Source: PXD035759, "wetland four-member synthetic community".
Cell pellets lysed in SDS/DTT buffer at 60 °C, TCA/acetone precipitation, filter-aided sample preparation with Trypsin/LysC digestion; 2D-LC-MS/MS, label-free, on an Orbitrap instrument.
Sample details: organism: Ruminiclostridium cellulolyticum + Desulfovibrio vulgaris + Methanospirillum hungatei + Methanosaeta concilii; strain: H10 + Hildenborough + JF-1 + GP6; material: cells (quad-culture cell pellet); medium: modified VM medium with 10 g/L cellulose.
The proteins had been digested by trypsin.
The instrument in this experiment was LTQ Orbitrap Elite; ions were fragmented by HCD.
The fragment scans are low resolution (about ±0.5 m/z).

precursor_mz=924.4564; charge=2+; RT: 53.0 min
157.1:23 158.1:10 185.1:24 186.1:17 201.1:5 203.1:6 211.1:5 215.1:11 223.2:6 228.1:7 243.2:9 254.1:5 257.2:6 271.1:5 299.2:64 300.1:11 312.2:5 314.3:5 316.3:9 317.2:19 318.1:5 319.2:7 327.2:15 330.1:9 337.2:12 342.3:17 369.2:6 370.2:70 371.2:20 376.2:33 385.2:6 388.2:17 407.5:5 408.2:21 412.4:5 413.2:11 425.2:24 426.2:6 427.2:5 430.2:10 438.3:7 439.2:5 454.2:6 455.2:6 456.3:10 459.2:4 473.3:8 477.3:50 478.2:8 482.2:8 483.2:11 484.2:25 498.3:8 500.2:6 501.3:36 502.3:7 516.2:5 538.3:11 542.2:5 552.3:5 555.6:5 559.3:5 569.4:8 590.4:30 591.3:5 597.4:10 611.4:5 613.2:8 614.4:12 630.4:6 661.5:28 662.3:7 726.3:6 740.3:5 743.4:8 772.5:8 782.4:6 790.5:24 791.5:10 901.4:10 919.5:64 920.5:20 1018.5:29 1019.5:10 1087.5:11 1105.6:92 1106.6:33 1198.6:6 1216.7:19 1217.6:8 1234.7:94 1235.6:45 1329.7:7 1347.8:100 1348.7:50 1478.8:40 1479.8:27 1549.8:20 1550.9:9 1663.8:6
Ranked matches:
* ALNAMLESVEEALTGGDK (99%)
Mods: none
Calculated mass: 1846.8982 Da
Bonds covered: 14 of 17
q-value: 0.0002
Organism: Ruminiclostridium cellulolyticum
Observed mass: 1846.898 Da
Order taken from the database: A1-L2, G16-K18
Peak identities:
157.1 → a2
185.1 → b2
271.1 → a3
299.2 → b3
319.2 → y3
342.3 → a4
370.2 → b4
371.2 → b4 iso1
376.2 → y4
459.2 → y5-H2O
473.3 → a5
477.3 → y5
478.2 → y5 iso1
483.2 → b5-H2O
484.2 → b5-NH3
501.3 → b5
502.3 → b5 iso1
590.4 → y6
591.3 → y6 iso1
597.4 → b6-NH3
614.4 → b6
661.5 → y7
662.3 → y7 iso1
726.3 → b7-NH3
743.4 → b7
772.5 → y8-H2O
790.5 → y8
791.5 → y8 iso1
901.4 → y9-H2O
919.5 → y9
920.5 → y9 iso1
1018.5 → y10
1019.5 → y10 iso1
1087.5 → y11-H2O
1105.6 → y11
1106.6 → y11 iso1
1216.7 → y12-H2O
1234.7 → y12
1235.6 → y12 iso1
1329.7 → y13-H2O
1347.8 → y13
1348.7 → y13 iso1
1478.8 → y14
1479.8 → y14 iso1
1549.8 → y15
1550.9 → y15 iso1
1663.8 → y16